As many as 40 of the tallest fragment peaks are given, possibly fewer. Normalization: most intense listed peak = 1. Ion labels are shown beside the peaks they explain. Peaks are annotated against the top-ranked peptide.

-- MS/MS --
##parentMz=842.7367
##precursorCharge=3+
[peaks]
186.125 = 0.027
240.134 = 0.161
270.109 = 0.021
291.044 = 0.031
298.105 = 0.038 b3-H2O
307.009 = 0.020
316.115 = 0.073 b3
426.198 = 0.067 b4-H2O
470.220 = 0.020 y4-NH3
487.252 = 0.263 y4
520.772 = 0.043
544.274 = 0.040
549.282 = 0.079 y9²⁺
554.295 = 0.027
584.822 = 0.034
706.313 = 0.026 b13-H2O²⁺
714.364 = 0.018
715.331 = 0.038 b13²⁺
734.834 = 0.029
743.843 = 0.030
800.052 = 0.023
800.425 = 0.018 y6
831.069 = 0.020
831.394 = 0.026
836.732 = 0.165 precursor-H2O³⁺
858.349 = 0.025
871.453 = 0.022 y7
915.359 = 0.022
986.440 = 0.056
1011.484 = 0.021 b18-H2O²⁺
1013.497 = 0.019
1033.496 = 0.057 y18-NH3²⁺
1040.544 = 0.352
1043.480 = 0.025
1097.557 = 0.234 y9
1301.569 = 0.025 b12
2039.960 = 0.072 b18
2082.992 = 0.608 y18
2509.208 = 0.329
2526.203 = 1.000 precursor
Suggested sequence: EGEKPDEKESGDKPEAQK[Carbamidomethyl]PNEK
Probability correct: 25%

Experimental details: The sample originates from Mus musculus. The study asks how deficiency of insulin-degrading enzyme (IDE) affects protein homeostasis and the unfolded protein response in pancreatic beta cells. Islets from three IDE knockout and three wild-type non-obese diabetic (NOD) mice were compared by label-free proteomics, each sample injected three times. The sample: strain: NOD; material: pancreatic islets. The proteins underwent trypsin digestion. Instrument of acquisition: timsTOF. Note that fragments of known charge are reported as if singly charged.